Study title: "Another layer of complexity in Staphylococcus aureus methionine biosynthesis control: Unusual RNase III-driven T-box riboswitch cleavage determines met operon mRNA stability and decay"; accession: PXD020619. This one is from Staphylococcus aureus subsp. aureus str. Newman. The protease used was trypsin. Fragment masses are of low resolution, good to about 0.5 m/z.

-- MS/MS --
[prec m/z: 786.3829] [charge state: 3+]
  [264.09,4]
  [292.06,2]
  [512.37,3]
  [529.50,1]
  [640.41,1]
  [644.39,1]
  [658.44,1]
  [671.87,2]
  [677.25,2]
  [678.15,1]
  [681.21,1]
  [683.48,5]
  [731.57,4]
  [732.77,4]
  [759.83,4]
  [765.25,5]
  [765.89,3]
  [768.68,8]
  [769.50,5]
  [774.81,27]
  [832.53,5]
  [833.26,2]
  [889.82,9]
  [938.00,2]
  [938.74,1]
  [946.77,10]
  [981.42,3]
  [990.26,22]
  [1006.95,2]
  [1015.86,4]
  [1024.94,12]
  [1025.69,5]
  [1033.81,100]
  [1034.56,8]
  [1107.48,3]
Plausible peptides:
- [Carbamidomethyl]-SFSSNNTTTNTSSNNVDILKR: medium, 75%
Neutral mass: 2356.127 Da
Peak assignments:
a2	264.09
y4-NH3	512.37
y13++	731.57
y15++	832.53
y16++	889.82
y17++	946.77
y18++	990.26
y19-H2O++ or y19-NH3++	1024.94
y19++	1033.81
y20++	1107.48